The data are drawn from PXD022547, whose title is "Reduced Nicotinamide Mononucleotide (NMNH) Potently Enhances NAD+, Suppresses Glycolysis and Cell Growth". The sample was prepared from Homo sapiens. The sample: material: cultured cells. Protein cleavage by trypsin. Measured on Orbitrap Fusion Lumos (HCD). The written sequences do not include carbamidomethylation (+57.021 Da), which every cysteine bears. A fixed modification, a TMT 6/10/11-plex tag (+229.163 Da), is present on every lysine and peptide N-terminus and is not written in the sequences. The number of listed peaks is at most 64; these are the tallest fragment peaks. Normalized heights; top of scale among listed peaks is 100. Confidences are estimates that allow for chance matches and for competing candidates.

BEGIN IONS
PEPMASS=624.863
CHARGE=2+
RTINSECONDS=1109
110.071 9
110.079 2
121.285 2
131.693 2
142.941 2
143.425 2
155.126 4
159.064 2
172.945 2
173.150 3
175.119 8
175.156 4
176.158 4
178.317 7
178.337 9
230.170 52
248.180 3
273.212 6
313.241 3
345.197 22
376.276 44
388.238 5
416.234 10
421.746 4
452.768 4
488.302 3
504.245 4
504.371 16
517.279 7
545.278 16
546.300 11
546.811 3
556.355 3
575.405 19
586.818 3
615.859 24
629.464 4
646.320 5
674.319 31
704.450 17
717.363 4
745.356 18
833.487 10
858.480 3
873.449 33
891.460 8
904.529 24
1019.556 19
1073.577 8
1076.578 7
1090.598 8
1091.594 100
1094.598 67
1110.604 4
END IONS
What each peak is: 376.276 y1 +K, 704.450 y4 +QLS, 833.487 y5 +E, 904.529 y6 +A, 452.768 y6 2+, 345.197 b1 +D, 416.234 b2 +A, 545.278 b3 +E, 873.449 b6 +QLS, 388.238 a2, 517.279 a3, 615.859 p-H2O 2+, 230.170 cleaved tag
Possible sequences:
1. DAEQLSK: 40%
2. DAELQSK: 30%
More than one sequence is compatible with the scan.